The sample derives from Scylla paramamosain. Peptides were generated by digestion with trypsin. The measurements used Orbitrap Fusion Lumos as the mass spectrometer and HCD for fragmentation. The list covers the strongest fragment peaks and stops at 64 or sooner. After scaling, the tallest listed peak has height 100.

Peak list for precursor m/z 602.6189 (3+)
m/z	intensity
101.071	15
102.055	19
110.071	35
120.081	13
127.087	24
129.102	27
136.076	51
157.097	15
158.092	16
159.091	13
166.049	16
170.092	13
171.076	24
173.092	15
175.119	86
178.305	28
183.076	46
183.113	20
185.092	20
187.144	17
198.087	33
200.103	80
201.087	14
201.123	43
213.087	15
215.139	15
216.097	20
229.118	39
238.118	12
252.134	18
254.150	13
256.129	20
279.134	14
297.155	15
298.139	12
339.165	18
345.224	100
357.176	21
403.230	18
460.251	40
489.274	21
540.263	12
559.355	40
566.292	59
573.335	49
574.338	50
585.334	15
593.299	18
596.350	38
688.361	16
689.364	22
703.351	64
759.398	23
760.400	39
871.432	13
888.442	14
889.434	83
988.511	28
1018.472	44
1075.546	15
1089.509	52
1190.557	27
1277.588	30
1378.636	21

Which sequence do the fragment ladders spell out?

The precursor at m/z 602.6189 with charge 3+ has a neutral mass of 1804.835 Da.

y series from the C-terminal end, starting value H2O + H+ (19.018):
y1 175.119: +156.101 = R
y3 403.230: +228.111 = tentatively D + L/I, or E + V, or M + P, order unknown
y4 566.292: +163.062 = Y
y5 703.351: +137.059 = H
y6 889.434: +186.083 = W
y7 1018.472: +129.038 = E
y8 1089.509: +71.037 = A
y9 1190.557: +101.048 = T
y10 1277.588: +87.031 = S
y11 1378.636: +101.048 = T
Subtracting the last y ion from MH+: 427.21 = unidentified residues

These singly charged ions give only part of the sequence: <gap 427.21>TSTAEWHY<gap 228.111>R.

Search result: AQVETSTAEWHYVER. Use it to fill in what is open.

427.21 = AQVE (calculated 427.207)
228.111 = VE (calculated 228.111)
Its calculated mass is 1804.838 Da, and the precursor gives 1804.835.

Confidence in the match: near certain, 99%
Assigned peaks:
101.071,Q immonium
102.055,E immonium
110.071,H immonium
136.076,Y immonium
158.092,y1-NH3
159.091,W immonium
175.119,y1
183.076,b2-NH3
200.103,b2
339.165,internal-QVE-H2O
357.176,internal-QVE
403.230,y3
566.292,y4
703.351,y5
889.434,y6
1018.472,y7
1089.509,y8
1190.557,y9
1277.588,y10
1378.636,y11